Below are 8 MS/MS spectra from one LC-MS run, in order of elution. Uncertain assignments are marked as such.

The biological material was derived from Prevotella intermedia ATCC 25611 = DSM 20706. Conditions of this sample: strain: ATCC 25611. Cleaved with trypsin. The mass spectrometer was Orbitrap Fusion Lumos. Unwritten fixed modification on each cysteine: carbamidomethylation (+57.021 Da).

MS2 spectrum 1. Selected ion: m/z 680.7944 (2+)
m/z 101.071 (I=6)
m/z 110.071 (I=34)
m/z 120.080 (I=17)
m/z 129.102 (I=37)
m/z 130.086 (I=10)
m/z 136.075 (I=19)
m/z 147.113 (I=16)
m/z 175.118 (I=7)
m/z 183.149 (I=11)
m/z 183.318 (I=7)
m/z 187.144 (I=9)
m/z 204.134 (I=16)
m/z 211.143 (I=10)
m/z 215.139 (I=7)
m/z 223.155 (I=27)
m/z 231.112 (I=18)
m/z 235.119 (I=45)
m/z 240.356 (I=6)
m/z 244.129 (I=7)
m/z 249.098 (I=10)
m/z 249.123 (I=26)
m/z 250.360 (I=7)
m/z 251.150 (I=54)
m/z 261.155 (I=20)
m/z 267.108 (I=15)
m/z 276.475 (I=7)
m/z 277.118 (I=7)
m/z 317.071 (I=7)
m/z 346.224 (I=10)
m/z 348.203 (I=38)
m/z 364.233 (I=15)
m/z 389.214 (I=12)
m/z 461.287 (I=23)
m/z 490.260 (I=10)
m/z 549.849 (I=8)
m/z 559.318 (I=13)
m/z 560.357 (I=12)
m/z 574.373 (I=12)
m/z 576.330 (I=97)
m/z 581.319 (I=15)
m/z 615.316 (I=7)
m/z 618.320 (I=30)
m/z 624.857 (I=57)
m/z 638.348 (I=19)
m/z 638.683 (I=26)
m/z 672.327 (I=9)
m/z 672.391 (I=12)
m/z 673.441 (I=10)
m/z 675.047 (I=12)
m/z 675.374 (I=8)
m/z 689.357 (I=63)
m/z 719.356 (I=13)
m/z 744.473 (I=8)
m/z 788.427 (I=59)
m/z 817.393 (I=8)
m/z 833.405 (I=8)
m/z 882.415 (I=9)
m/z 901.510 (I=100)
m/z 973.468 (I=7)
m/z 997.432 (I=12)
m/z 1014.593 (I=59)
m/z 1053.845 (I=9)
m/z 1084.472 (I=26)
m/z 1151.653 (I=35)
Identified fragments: [(147.113, "y1"), (261.155, "y2"), (559.318, "y5"), (719.356, "y6"), (882.415, "y7"), (997.432, "y8"), (1084.472, "y9"), (277.118, "b2"), (129.102, "y1-H2O"), (130.086, "y1-NH3"), (244.129, "y2-NH3"), (249.123, "a2"), (120.080, "immonium F"), (136.075, "immonium Y")]
Assignment: EFSDYCANINK (confidence 0.90)
Molecular formula: C58H85N15O21S
Likely interfering peptide: IPHLLVAGATGQGK (2+), giving y2 204.134, b2 211.143, b3 348.203, y4 389.214, b4 461.287, y5 490.260, b5 574.373, y7 618.320, b6 673.441, y8 689.357, b7 744.473, y9 788.427, y10 901.510, y11 1014.593, y12 1151.653

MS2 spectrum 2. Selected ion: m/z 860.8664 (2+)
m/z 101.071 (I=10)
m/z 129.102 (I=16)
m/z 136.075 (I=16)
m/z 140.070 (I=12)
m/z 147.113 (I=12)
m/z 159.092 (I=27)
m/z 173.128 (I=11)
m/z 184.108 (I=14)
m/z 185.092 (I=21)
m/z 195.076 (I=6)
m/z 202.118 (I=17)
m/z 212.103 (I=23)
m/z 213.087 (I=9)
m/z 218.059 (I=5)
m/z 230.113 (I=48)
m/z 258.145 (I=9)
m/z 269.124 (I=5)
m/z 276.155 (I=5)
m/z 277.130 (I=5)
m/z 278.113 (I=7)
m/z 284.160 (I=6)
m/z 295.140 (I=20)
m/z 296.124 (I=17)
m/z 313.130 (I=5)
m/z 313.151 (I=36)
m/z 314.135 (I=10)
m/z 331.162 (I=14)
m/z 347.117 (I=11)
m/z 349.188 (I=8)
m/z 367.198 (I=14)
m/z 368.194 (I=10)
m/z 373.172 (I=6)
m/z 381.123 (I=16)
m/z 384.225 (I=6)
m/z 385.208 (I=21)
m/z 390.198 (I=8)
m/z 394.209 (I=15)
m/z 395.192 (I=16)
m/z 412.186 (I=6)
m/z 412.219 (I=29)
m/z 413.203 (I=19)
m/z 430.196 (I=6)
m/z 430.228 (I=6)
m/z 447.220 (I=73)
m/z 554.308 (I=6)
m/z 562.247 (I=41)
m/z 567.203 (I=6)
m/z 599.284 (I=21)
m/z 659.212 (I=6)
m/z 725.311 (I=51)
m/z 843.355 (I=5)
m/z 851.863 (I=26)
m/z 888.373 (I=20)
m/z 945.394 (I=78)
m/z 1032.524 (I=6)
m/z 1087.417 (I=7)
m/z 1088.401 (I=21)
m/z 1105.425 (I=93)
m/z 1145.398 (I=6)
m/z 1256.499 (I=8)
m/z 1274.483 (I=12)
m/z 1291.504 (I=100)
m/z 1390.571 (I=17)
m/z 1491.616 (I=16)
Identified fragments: [(147.113, "y1"), (276.155, "y2"), (390.198, "y3"), (447.220, "y4"), (562.247, "y5"), (725.311, "y6"), (888.373, "y7"), (945.394, "y8"), (1105.425, "y9"), (1291.504, "y10"), (1390.571, "y11"), (1491.616, "y12"), (230.113, "b2"), (331.162, "b3"), (430.228, "b4"), (129.102, "y1-H2O"), (258.145, "y2-H2O"), (373.172, "y3-NH3"), (430.196, "y4-NH3"), (1087.417, "y9-H2O"), (1088.401, "y9-NH3"), (1274.483, "y10-NH3"), (212.103, "b2-H2O"), (213.087, "b2-NH3"), (313.151, "b3-H2O"), (314.135, "b3-NH3"), (412.219, "b4-H2O"), (413.203, "b4-NH3"), (599.284, "b5-NH3"), (1256.499, "b10-H2O"), (101.071, "a1"), (202.118, "a2"), (851.863, "p-H2O^2+"), (218.059, "internal-CG"), (347.117, "internal-WC"), (381.123, "internal-CGY"), (567.203, "internal-WCGY"), (136.075, "immonium Y"), (159.092, "immonium W")]
Assignment: QTTVWCGYYDGNEK (confidence 0.99)
Molecular formula: C75H105N19O26S

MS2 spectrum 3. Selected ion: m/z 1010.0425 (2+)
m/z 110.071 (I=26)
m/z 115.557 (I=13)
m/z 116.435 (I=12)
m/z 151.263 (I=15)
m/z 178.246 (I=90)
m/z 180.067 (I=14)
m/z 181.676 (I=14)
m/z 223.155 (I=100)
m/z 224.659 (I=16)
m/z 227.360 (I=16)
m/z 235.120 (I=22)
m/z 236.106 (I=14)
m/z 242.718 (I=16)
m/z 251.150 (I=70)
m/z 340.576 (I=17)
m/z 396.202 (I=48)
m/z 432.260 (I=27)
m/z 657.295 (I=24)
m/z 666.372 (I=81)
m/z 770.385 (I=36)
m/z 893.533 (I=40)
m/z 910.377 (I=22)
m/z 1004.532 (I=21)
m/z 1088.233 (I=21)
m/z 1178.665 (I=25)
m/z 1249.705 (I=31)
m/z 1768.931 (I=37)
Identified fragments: [(432.260, "y3"), (666.372, "y5"), (893.533, "y7"), (1178.665, "y10"), (1249.705, "y11"), (1768.931, "y15"), (251.150, "b2"), (657.295, "b5"), (770.385, "b6"), (396.202, "b3-H2O"), (223.155, "a2"), (235.120, "internal-PH"), (110.071, "immonium H")]
Assignment: HIYDQLALGDVKPHWVK (confidence 0.90)
Molecular formula: C95H143N25O24

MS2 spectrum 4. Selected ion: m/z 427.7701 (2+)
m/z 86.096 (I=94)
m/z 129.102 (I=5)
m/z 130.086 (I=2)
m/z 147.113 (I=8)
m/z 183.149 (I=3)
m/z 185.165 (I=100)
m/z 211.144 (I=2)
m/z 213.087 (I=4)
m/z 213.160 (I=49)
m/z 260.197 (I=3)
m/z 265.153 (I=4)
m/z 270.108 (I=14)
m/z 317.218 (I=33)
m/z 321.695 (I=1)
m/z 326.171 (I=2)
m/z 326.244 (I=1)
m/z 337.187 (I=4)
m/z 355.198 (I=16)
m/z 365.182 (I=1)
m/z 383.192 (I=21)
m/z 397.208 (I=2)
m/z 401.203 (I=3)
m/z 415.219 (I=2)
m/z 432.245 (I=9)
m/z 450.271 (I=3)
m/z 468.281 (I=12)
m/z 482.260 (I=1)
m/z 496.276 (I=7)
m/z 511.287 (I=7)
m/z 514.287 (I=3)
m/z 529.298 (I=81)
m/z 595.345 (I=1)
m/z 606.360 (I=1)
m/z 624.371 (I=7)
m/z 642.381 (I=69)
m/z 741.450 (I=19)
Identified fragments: [(147.113, "y1"), (260.197, "y2"), (317.218, "y3"), (432.245, "y4"), (529.298, "y5"), (265.153, "y5^2+"), (642.381, "y6"), (321.695, "y6^2+"), (741.450, "y7"), (213.160, "b2"), (326.244, "b3"), (595.345, "b6"), (129.102, "y1-H2O"), (130.086, "y1-NH3"), (415.219, "y4-NH3"), (511.287, "y5-H2O"), (624.371, "y6-H2O"), (185.165, "a2"), (183.149, "internal-LP-CO"), (211.144, "internal-LP"), (213.087, "internal-PD"), (270.108, "internal-PDG"), (326.171, "internal-LPD"), (383.192, "internal-LPDG"), (86.096, "immonium L/I")]
Assignment: IVLPDGLK (confidence 0.99)
Molecular formula: C40H71N9O11

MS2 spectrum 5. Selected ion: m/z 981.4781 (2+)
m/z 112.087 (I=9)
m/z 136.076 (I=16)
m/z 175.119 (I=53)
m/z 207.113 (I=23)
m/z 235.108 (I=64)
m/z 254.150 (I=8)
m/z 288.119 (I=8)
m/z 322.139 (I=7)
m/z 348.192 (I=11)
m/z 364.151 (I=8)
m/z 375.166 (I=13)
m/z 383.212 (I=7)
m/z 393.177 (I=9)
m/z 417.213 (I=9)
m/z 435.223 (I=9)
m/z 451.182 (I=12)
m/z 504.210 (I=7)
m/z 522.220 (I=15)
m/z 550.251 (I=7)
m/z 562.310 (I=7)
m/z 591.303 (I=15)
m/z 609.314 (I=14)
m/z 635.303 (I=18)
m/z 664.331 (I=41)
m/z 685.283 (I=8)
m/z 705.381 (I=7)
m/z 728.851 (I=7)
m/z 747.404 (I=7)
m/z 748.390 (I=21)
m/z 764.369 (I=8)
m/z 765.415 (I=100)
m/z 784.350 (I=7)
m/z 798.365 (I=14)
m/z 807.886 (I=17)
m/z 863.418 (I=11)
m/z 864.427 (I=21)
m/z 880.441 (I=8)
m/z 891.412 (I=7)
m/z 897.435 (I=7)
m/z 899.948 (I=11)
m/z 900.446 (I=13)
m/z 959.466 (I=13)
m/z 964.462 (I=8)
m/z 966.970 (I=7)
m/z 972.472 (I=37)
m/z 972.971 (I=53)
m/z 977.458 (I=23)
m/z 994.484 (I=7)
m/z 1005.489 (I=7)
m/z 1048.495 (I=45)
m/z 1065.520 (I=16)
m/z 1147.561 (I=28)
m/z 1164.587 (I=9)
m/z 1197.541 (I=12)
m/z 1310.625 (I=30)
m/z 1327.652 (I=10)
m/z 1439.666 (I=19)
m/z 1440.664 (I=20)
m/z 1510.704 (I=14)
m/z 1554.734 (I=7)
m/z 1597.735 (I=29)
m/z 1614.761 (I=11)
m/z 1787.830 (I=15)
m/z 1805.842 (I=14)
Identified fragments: no assignments
Assignment: unknown

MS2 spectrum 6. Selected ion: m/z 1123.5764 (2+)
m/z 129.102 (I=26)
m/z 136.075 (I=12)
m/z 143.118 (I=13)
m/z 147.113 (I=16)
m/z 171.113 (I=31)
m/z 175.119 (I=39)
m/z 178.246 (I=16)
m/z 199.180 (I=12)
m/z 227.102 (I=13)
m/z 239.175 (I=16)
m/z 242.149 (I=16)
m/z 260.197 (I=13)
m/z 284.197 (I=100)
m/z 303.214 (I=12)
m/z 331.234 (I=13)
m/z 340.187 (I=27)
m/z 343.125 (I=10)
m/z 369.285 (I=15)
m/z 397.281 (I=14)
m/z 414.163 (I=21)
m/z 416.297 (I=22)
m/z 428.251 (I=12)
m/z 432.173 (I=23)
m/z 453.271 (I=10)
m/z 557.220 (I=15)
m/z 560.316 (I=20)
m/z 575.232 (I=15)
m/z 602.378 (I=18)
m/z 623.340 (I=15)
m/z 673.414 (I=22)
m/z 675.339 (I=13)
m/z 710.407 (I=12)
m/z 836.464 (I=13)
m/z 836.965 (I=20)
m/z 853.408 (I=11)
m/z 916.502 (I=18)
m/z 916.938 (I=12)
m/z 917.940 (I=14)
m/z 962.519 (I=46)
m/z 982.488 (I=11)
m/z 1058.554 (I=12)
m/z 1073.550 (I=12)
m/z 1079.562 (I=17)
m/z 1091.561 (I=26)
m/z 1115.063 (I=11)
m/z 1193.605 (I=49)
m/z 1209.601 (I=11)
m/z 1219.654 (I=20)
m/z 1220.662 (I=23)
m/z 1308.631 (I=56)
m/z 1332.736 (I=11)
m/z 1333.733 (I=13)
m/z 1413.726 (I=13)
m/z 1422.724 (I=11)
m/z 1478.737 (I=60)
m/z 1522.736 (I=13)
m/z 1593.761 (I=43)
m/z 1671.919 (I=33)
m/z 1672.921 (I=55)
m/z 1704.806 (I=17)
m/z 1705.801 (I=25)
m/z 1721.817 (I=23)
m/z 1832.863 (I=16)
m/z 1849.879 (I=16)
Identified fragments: [(175.119, "y1"), (303.214, "y2"), (416.297, "y3"), (602.378, "y4"), (673.414, "y5"), (916.502, "y7"), (1079.562, "y8"), (1193.605, "y9"), (1308.631, "y10"), (1478.737, "y12"), (1593.761, "y13"), (1721.817, "y14"), (1849.879, "y15"), (171.113, "b2"), (284.197, "b3"), (397.281, "b4"), (1704.806, "y14-NH3"), (1832.863, "y15-NH3"), (916.938, "y15-NH3^2+"), (143.118, "a2"), (369.285, "a4"), (1115.063, "p-NH3^2+"), (242.149, "internal-LQ"), (136.075, "immonium Y"), (1705.801, "y14-NH3 isotope")]
Assignment: GILLQQDGIDNYNEAWLKR (confidence 0.99)
Molecular formula: C100H156N28O31

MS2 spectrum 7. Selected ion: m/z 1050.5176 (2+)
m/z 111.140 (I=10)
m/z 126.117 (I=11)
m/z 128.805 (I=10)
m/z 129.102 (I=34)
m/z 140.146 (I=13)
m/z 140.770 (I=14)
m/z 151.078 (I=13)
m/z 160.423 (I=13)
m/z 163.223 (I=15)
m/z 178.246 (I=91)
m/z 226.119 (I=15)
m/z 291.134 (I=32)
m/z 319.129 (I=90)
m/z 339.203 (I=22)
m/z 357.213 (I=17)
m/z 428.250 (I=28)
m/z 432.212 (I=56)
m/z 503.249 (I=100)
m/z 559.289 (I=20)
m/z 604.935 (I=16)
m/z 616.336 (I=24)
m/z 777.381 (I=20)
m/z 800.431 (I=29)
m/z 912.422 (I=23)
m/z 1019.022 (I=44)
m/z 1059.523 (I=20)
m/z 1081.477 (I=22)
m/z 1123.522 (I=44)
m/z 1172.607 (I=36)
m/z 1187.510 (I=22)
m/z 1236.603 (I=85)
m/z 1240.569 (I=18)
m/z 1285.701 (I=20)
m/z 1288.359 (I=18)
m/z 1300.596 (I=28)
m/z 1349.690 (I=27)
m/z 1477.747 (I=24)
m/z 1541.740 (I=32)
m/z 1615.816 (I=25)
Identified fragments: [(912.422, "y8"), (1187.510, "y10"), (1300.596, "y11"), (1541.740, "y13"), (357.213, "b3"), (428.250, "b4"), (559.289, "b5"), (800.431, "b7"), (777.381, "y7-CH4SO"), (1123.522, "y10-CH4SO"), (1236.603, "y11-CH4SO"), (1349.690, "y12-CH4SO"), (1477.747, "y13-CH4SO"), (226.119, "b2-H2O"), (339.203, "b3-H2O")]
Assignment: DKLAMQIIQM[+15.9949]AGM[+15.9949]YLGER (confidence 0.90)
Molecular formula: C89H150N24O28S3

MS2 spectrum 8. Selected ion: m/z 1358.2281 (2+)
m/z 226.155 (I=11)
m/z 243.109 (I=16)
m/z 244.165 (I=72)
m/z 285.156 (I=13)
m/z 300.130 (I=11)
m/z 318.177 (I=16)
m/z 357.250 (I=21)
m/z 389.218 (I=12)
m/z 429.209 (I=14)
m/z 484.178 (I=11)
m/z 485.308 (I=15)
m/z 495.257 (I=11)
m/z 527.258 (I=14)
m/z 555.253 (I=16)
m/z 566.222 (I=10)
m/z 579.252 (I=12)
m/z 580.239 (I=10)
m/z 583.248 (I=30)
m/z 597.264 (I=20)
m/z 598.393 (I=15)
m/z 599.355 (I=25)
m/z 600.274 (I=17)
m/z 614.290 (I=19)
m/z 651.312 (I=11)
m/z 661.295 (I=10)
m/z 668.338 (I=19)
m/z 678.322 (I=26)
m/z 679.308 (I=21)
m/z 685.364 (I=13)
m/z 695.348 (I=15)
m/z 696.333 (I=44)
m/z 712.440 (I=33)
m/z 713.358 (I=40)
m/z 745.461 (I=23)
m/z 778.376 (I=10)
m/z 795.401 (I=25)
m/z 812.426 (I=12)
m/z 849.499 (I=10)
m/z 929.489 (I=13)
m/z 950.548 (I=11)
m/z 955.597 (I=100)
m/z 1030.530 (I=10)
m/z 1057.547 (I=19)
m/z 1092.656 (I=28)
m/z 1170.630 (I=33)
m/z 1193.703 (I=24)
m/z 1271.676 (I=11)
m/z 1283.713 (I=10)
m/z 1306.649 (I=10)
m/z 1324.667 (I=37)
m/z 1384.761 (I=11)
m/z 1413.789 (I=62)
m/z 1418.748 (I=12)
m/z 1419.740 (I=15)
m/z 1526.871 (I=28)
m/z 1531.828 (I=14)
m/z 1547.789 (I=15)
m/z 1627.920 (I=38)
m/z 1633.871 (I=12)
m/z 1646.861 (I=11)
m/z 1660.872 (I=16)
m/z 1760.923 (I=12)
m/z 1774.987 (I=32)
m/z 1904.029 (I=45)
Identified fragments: [(244.165, "y2"), (357.250, "y3"), (485.308, "y4"), (598.393, "y5"), (745.461, "y6"), (955.597, "y8"), (1092.656, "y9"), (1193.703, "y10"), (1413.789, "y12"), (1526.871, "y13"), (1627.920, "y14"), (1774.987, "y15"), (1904.029, "y16"), (429.209, "b4"), (600.274, "b6"), (713.358, "b7"), (812.426, "b8"), (226.155, "y2-H2O"), (583.248, "b6-NH3"), (695.348, "b7-H2O"), (696.333, "b7-NH3"), (795.401, "b8-NH3"), (685.364, "a7"), (243.109, "internal-NQ"), (285.156, "internal-GNL"), (300.130, "internal-NQG"), (389.218, "internal-FLQ"), (599.355, "internal-PIFLQ"), (712.440, "internal-PIFLQL")]
Assignment: VSNQGNLVEFTLGYTHPIFLQLPK (confidence 0.99)
Molecular formula: C127H195N31O35